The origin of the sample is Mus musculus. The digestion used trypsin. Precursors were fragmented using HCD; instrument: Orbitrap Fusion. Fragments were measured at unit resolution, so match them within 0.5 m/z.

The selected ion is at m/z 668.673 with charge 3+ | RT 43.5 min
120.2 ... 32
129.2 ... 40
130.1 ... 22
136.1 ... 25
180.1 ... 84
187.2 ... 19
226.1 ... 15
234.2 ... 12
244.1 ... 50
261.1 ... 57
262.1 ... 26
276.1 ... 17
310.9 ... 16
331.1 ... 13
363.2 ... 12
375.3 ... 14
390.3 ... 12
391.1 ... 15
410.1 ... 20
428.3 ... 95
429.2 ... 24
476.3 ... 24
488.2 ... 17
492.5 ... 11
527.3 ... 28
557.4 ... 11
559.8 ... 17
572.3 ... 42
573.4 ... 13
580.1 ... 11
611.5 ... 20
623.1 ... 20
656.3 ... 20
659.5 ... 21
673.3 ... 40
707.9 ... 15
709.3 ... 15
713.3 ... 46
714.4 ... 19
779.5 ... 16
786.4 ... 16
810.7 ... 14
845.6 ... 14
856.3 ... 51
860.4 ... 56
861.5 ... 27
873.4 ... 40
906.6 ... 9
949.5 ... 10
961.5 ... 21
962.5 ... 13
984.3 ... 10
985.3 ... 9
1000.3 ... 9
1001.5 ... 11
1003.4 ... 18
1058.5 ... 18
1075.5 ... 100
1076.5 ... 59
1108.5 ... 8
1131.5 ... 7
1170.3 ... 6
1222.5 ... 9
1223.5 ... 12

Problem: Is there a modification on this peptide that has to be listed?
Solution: Negative.

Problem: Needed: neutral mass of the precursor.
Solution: The expression (m/z − 1.00728) × 3 evaluates to 2002.997 Da.

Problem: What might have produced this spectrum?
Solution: {"SREGPEAEFQSLTPSQIK": 0.99}

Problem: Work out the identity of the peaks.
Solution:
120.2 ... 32 F immonium
129.2 ... 40 y1-H2O
130.1 ... 22 ?
136.1 ... 25 ?
180.1 ... 84 ?
187.2 ... 19 b3++
226.1 ... 15 b2-H2O
234.2 ... 12 ?
244.1 ... 50 b2
261.1 ... 57 ?
262.1 ... 26 ?
276.1 ... 17 ?
310.9 ... 16 ?
331.1 ... 13 ?
363.2 ... 12 ?
375.3 ... 14 ?
390.3 ... 12 ?
391.1 ... 15 ?
410.1 ... 20 ?
428.3 ... 95 ?
429.2 ... 24 ?
476.3 ... 24 ?
488.2 ... 17 ?
492.5 ... 11 ?
527.3 ... 28 b5
557.4 ... 11 b10-H2O++
559.8 ... 17 ?
572.3 ... 42 y5
573.4 ... 13 y5 iso1
580.1 ... 11 ?
611.5 ... 20 ?
623.1 ... 20 ?
656.3 ... 20 b6
659.5 ... 21 ?
673.3 ... 40 y6
707.9 ... 15 b13-H2O++
709.3 ... 15 b7-H2O
713.3 ... 46 ?
714.4 ... 19 ?
779.5 ... 16 ?
786.4 ... 16 y7
810.7 ... 14 ?
845.6 ... 14 ?
856.3 ... 51 b8
860.4 ... 56 ?
861.5 ... 27 ?
873.4 ... 40 y8
906.6 ... 9 ?
949.5 ... 10 ?
961.5 ... 21 ?
962.5 ... 13 ?
984.3 ... 10 ?
985.3 ... 9 ?
1000.3 ... 9 ?
1001.5 ... 11 y9
1003.4 ... 18 b9
1058.5 ... 18 ?
1075.5 ... 100 ?
1076.5 ... 59 ?
1108.5 ... 8 ?
1131.5 ... 7 b10
1170.3 ... 6 ?
1222.5 ... 9 ?
1223.5 ... 12 ?

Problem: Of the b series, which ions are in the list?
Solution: b2, b3, b5, b6, b8, b9 and b10.

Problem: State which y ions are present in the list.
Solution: y5, y6, y7, y8 and y9.

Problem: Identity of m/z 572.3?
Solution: m/z 572.3 corresponds to y5, i.e. the last 5 residues (PSQIK), charge 1+.

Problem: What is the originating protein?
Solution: Uncharacterized protein C1orf198 homolog (Q8C3W1), residues 199 to 216.